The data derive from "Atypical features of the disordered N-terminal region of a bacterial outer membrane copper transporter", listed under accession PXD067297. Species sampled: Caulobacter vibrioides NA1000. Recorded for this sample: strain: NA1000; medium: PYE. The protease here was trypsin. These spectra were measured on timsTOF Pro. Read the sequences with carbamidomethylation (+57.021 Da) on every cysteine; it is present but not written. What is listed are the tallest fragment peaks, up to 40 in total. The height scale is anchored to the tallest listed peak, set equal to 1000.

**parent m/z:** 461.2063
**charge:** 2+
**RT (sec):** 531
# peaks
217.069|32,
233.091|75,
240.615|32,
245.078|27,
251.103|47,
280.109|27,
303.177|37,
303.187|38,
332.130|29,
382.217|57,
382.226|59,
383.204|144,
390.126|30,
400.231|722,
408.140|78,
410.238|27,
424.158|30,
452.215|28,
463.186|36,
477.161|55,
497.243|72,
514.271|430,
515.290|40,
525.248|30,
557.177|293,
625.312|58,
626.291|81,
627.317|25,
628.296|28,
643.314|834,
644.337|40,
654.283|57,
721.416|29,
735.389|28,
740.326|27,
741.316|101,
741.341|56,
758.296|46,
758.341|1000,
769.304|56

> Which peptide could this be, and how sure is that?
YDENPQR (99%)

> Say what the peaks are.
245.078 internal-DE
251.103 a2
303.177 y2
382.217 y3-H2O
383.204 y3-NH3
390.126 b3-H2O
400.231 y3
408.140 b3
497.243 y4-NH3
514.271 y4
626.291 y5-NH3
643.314 y5
740.326 y6-H2O
741.316 y6-NH3
758.341 y6

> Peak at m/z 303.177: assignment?
m/z 303.177: y2, the last 2 residues (QR), charge 1+.

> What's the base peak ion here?
Identity of m/z 758.341: y6 - the last 6 residues (DENPQR), charge 1+.

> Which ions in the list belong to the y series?
y2, y3, y4, y5 and y6.